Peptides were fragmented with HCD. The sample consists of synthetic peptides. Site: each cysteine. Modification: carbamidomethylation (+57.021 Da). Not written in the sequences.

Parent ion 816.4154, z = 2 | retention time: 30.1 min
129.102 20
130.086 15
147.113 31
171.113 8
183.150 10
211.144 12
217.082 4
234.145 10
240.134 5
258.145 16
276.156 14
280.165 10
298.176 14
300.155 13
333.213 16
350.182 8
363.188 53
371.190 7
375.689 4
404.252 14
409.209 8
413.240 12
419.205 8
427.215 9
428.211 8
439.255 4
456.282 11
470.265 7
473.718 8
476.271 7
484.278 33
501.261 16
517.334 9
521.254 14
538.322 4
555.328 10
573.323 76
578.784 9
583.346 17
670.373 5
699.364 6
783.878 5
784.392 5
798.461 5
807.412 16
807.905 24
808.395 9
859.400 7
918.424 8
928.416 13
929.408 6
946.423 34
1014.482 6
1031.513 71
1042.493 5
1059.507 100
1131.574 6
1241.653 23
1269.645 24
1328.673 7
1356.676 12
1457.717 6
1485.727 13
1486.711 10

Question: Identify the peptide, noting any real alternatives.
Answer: {"RALCPTCSLPLSEK": "confident, 99%"}

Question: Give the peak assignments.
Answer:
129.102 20 y1-H2O
130.086 15 y1-NH3
147.113 31 y1
171.113 8 ?
183.150 10 LP-CO internal
211.144 12 LP internal
217.082 4 SE internal
234.145 10 ?
240.134 5 ?
258.145 16 y2-H2O
276.156 14 y2
280.165 10 SLP-H2O internal
298.176 14 SLP internal
300.155 13 ?
333.213 16 ?
350.182 8 ?
363.188 53 y3
371.190 7 ?
375.689 4 ?
404.252 14 ?
409.209 8 ?
413.240 12 ?
419.205 8 ?
427.215 9 ?
428.211 8 ?
439.255 4 ?
456.282 11 ?
470.265 7 ?
473.718 8 b8++
476.271 7 y4
484.278 33 ?
501.261 16 b4
517.334 9 ?
521.254 14 b9-H2O++
538.322 4 ?
555.328 10 ?
573.323 76 y5
578.784 9 b10++
583.346 17 ?
670.373 5 ?
699.364 6 b6
783.878 5 ?
784.392 5 ?
798.461 5 ?
807.412 16 p-H2O++
807.905 24 p-NH3++
808.395 9 ?
859.400 7 b7
918.424 8 a8
928.416 13 b8-H2O
929.408 6 ?
946.423 34 b8
1014.482 6 ?
1031.513 71 a9
1042.493 5 ?
1059.507 100 b9
1131.574 6 y10
1241.653 23 a11
1269.645 24 b11
1328.673 7 ?
1356.676 12 b12
1457.717 6 y13-H2O
1485.727 13 b13
1486.711 10 ?

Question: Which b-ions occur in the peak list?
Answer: b4, b6, b7, b8, b9, b10, b11, b12 and b13.

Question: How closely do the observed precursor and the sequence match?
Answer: Compared with the calculated m/z (816.4158), the error amounts to -0.5 ppm.